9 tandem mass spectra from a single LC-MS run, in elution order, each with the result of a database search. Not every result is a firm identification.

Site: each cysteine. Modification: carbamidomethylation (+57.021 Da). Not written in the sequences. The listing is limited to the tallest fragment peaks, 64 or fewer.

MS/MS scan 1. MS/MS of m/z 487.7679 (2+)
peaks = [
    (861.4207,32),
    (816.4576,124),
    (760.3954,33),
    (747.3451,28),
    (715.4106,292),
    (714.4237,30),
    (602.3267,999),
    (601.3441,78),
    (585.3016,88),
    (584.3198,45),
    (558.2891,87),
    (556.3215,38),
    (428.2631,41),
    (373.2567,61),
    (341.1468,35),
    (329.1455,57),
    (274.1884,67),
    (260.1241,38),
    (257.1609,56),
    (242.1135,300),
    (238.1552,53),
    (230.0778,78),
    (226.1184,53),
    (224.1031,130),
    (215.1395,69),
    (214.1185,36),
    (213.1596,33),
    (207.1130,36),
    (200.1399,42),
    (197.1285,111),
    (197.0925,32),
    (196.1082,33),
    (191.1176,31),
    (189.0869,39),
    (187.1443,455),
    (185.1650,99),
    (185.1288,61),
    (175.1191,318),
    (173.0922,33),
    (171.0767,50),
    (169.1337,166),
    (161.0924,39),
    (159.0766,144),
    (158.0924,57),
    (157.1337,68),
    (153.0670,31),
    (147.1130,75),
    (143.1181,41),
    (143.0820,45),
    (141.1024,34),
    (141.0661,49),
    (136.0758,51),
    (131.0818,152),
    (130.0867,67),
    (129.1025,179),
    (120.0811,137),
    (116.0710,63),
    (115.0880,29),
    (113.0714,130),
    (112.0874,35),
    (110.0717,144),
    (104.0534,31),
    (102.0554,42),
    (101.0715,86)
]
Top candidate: ASTINN(+0.98)VVR
Match confidence: 60%
Lower-ranked matches: ASTIN(+0.98)NVVR (prob. 40%)
These differ only in where the modification sits.
Ion assignments for the leading candidate: 112.0874 (immonium R-NH3); 131.0818 (a(2)); 141.0661 (b(2)-H2O); 158.0924 (y(1)-NH3); 159.0766 (b(2)); 161.0924 (int ST-CO); 171.0767 (int ST-H2O); 175.1191 (y(1)); 187.1443 (int TI-CO); 189.0869 (int ST); 197.1285 (int TI-H2O); 215.1395 (int TI); 230.0778 (int NN(+0.98)); 242.1135 (b(3)-H2O); 257.1609 (y(2)-NH3); 260.1241 (b(3)); 274.1884 (y(2)); 329.1455 (int NN(+0.98)V); 373.2567 (y(3)); 585.3016 (y(5)-NH3); 602.3267 (y(5)); 715.4106 (y(6)); 816.4576 (y(7))

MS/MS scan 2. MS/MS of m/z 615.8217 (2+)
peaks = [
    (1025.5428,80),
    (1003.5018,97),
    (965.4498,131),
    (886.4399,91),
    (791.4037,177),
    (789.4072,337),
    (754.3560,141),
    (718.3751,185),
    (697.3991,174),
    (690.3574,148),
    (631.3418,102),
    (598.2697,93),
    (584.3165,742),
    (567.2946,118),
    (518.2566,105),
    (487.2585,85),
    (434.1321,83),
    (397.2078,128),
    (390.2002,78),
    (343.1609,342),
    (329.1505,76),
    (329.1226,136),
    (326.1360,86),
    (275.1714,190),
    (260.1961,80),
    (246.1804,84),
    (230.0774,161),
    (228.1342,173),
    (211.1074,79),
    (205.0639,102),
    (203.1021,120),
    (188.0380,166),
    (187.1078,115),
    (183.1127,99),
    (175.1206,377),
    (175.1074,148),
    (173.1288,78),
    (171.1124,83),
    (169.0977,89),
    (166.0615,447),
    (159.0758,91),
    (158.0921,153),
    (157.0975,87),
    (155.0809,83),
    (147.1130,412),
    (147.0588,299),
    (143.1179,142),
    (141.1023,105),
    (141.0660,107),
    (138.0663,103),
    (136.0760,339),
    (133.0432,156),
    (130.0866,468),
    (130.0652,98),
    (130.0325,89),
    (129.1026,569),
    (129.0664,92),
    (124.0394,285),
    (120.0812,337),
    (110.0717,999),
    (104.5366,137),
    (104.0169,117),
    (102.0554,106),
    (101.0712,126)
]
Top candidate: INDVASLQN(+0.98)GAK
Match confidence: 99%
Ion assignments: 101.0712 (immonium Q); 129.1026 (y(1)-H2O); 130.0866 (y(1)-NH3); 147.1130 (y(1)); 211.1074 (b(2)-NH3); 228.1342 (b(2)); 275.1714 (y(3)); 326.1360 (b(3)-NH3); 343.1609 (b(3)); 390.2002 (y(4)); 518.2566 (y(5)); 631.3418 (y(6)); 718.3751 (y(7)); 789.4072 (y(8)); 1003.5018 (y(10))

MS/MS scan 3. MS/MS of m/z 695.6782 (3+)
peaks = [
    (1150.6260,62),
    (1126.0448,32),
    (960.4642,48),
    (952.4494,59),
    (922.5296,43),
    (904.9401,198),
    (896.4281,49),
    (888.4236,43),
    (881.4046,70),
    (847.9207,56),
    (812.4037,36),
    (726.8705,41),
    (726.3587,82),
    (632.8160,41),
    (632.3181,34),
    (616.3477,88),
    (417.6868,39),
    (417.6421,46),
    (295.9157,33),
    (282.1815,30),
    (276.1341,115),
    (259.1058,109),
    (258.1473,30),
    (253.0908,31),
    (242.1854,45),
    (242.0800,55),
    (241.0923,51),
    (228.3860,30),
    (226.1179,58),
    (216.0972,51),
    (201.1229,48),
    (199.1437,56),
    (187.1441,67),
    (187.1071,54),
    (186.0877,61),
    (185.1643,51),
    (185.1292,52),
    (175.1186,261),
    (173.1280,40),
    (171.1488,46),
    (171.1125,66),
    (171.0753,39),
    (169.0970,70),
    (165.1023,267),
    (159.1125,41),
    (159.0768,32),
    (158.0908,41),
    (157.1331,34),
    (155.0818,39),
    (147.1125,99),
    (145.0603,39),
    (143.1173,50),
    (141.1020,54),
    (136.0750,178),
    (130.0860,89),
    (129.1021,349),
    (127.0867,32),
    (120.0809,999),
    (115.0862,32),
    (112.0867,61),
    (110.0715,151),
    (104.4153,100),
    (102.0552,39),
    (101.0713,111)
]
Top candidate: FQNGSVTSSGQLFDEGVRR isolated at M+1
Match confidence: 90%
Ion assignments: 101.0713 (immonium Q); 102.0552 (immonium E); 112.0867 (immonium R-NH3); 120.0809 (immonium F); 158.0908 (y(1)-NH3); 175.1186 (y(1)); 259.1058 (b(2)-NH3); 276.1341 (b(2)); 616.3477 (y(5)); 632.3181 (y(11)++); 632.8160 (y(11)++ isotope); 726.3587 (y(13)++); 847.9207 (y(16)++); 896.4281 (y(17)-NH3++); 904.9401 (y(17)++); 960.4642 (y(18)-NH3++)

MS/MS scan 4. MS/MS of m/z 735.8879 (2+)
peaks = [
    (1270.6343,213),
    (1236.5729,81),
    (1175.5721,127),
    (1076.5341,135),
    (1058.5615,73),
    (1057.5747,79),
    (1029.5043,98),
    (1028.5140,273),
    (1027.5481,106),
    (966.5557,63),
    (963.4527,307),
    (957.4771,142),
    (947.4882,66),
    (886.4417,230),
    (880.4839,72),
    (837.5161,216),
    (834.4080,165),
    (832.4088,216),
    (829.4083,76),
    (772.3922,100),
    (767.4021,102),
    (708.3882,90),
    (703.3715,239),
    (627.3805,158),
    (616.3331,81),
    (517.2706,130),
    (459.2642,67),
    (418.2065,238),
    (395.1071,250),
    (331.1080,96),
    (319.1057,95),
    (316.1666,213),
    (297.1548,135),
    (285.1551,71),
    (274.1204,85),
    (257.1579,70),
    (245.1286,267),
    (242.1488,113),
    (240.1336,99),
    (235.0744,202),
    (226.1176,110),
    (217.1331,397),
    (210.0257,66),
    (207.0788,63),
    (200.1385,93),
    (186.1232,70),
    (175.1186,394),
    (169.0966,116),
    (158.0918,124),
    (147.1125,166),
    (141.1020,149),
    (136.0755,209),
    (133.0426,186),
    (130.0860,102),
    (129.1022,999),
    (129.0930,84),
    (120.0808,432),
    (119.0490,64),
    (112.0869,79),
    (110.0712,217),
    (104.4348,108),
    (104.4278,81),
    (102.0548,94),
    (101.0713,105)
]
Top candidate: AKGADFLAYGSITR isolated at M+1
Match confidence: 80%
Ion assignments: 112.0869 (immonium R-NH3); 120.0808 (immonium F); 136.0755 (immonium Y); 158.0918 (y(1)-NH3); 175.1186 (y(1)); 200.1385 (b(2)); 240.1336 (b(3)-NH3); 257.1579 (b(3)); 703.3715 (b(7)); 767.4021 (y(7)); 880.4839 (y(8)); 1027.5481 (y(9)); 1270.6343 (y(12))

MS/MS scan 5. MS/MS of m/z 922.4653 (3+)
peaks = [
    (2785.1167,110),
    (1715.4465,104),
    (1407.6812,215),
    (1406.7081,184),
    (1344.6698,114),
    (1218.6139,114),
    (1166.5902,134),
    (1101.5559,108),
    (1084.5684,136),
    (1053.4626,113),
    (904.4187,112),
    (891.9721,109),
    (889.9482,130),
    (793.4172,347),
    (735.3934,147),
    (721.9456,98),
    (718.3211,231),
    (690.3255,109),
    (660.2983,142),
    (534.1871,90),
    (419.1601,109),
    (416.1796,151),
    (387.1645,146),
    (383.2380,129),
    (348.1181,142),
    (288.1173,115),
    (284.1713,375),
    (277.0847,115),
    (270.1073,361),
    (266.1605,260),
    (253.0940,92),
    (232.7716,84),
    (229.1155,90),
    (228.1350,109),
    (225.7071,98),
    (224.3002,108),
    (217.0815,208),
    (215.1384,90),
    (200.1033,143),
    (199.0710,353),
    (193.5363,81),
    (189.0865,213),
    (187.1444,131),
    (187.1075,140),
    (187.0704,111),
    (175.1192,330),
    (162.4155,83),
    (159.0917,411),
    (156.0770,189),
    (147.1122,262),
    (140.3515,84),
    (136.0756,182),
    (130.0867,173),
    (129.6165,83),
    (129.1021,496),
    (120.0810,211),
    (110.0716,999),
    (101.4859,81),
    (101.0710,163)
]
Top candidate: DTAQTDVNHAGAGLTLVDHLTHNVHK isolated at M+1
Match confidence: 90%
Ion assignments: 101.0710 (immonium Q); 110.0716 (immonium H); 129.1021 (y(1)-H2O); 130.0867 (y(1)-NH3); 147.1122 (y(1)); 189.0865 (a(2)); 199.0710 (b(2)-H2O); 200.1033 (int AGA); 217.0815 (b(2)); 266.1605 (y(2)-H2O); 270.1073 (b(3)-H2O); 284.1713 (y(2)); 288.1173 (b(3)); 383.2380 (y(3)); 416.1796 (b(4)); 718.3211 (b(15)-NH3++); 735.3934 (y(6)); 891.9721 (y(17)++); 1053.4626 (b(10)); 1166.5902 (y(22)-NH3++)

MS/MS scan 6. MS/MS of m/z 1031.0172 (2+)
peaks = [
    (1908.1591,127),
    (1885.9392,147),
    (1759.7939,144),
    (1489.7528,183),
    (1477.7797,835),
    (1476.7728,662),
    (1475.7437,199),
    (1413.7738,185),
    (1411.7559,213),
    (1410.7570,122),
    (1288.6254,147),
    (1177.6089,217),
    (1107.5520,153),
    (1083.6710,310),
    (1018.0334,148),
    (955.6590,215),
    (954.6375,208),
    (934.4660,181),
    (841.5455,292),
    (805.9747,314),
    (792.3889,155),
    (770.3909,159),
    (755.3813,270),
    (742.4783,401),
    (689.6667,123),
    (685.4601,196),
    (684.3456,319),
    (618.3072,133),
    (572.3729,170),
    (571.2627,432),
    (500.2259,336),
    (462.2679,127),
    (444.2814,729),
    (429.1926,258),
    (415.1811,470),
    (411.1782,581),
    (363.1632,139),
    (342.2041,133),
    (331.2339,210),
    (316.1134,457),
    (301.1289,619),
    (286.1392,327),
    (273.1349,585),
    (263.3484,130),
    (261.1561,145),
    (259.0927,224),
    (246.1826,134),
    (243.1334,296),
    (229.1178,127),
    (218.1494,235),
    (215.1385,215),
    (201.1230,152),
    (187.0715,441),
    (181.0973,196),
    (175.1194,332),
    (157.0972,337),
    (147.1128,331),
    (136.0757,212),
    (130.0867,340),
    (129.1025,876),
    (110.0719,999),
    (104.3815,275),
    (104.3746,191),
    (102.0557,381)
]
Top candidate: HYQAALAQATAAATNDMIAK isolated at M+1
Match confidence: 99%
Ion assignments: 110.0719 (immonium H); 129.1025 (y(1)-H2O); 130.0867 (y(1)-NH3); 136.0757 (immonium Y); 147.1128 (y(1)); 201.1230 (y(2)-NH3); 218.1494 (y(2)); 273.1349 (a(2)); 301.1289 (b(2)); 331.2339 (y(3)); 363.1632 (int YQA); 411.1782 (b(3)-H2O); 429.1926 (b(3)); 462.2679 (y(4)); 500.2259 (b(4)); 571.2627 (b(5)); 684.3456 (b(6)); 755.3813 (b(7)); 792.3889 (y(7)); 934.4660 (y(9)); 1288.6254 (y(13)-NH3); 1489.7528 (y(15))

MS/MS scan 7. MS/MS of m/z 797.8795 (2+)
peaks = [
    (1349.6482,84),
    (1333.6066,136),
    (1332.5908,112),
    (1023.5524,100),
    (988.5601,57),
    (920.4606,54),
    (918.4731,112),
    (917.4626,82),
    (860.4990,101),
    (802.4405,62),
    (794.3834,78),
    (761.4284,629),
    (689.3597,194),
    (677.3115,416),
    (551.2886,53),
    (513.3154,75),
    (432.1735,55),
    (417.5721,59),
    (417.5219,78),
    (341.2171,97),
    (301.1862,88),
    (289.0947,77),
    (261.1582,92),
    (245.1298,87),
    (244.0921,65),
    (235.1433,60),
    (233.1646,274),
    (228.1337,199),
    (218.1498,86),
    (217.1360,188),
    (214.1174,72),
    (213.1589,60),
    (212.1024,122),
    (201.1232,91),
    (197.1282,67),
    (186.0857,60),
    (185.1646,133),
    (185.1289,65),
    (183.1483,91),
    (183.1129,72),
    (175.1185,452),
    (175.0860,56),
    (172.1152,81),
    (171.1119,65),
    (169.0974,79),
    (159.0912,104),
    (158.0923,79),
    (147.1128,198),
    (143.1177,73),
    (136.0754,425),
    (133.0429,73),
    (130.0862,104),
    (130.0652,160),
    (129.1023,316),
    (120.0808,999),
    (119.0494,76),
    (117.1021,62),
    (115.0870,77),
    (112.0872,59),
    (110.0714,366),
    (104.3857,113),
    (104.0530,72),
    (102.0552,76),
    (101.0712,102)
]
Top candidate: LFGDDQDIDNTALR isolated at M+2
Match confidence: 70%
Ion assignments: 101.0712 (immonium Q); 112.0872 (immonium R-NH3); 120.0808 (immonium F); 158.0923 (y(1)-NH3); 175.1185 (y(1)); 233.1646 (a(2)); 261.1582 (b(2)); 689.3597 (y(6)); 802.4405 (y(7)); 917.4626 (y(8)); 918.4731 (y(8) isotope); 1332.5908 (y(12))

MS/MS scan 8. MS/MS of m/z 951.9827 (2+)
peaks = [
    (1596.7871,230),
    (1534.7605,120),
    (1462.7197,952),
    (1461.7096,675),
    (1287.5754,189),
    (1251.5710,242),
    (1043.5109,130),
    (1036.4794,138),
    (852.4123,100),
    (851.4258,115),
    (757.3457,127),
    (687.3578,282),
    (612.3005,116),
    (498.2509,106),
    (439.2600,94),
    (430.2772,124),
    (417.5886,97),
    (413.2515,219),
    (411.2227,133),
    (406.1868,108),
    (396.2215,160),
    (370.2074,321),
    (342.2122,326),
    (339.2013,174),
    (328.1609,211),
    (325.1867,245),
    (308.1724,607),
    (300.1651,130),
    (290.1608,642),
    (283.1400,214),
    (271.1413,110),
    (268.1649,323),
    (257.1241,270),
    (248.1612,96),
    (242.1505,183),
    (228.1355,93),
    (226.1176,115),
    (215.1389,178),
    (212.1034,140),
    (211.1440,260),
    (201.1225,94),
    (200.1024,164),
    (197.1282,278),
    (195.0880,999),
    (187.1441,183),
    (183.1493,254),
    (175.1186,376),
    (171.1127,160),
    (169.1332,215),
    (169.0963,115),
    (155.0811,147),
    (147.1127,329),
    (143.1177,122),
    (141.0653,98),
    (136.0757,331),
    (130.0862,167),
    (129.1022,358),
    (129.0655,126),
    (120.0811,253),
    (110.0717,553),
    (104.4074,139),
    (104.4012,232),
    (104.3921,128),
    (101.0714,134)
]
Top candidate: GAAGLAPLGGTGEYPALCAR isolated at M+1
Match confidence: 99%
Ion assignments: 101.0714 (a(2)); 129.0655 (b(2)); 136.0757 (immonium Y); 175.1186 (y(1)); 200.1024 (b(3)); 228.1355 (int LGG); 242.1505 (int AGL); 257.1241 (b(4)); 268.1649 (int PLG); 325.1867 (int PLGG); 339.2013 (int GLAP); 342.2122 (a(5)); 370.2074 (b(5)); 406.1868 (y(3)); 687.3578 (y(6)); 1036.4794 (y(9)); 1251.5710 (y(12)); 1461.7096 (y(14)); 1462.7197 (y(14) isotope)

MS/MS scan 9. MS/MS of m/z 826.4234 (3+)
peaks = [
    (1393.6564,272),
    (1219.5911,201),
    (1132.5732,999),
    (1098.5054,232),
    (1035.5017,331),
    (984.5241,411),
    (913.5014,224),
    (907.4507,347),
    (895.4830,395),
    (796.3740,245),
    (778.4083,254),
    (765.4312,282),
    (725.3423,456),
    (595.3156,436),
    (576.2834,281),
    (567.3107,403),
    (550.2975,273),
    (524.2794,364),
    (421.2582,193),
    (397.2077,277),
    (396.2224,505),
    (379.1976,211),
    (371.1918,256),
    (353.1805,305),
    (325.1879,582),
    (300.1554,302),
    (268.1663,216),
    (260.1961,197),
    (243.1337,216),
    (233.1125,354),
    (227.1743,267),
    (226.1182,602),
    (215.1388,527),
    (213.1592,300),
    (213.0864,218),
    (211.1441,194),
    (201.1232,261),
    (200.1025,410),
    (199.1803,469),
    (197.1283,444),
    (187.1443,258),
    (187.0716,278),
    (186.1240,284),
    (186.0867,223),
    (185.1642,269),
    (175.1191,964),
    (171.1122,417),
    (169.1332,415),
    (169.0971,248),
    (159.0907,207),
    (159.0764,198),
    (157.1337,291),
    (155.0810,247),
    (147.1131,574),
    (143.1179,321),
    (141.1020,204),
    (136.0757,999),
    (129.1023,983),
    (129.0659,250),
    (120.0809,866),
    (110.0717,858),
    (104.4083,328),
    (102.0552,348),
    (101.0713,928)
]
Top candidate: KLLEGEAATAVSSSPQELDEFVR isolated at M+1
Match confidence: 99%
Ion assignments: 101.0713 (immonium Q); 102.0552 (immonium E); 120.0809 (immonium F); 169.1332 (b(3)-H2O++); 175.1191 (y(1)); 300.1554 (int LEG); 353.1805 (int QEL-H2O); 371.1918 (int QEL); 421.2582 (y(3)); 550.2975 (y(4)); 778.4083 (y(6)); 895.4830 (b(9)-H2O); 907.4507 (y(7)); 913.5014 (b(9)); 984.5241 (b(10)); 1035.5017 (y(8)); 1132.5732 (y(9)); 1219.5911 (y(10)); 1393.6564 (y(12))

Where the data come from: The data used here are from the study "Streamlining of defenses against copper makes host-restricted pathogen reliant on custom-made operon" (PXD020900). In terms of species, the sample is from Bordetella bronchiseptica. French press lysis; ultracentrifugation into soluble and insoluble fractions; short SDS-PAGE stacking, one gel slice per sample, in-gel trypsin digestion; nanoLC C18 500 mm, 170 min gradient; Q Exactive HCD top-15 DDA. Conditions of this sample: material: cells; medium: Stainer-Scholte medium. The digestion used trypsin. Which instrument? Q Exactive.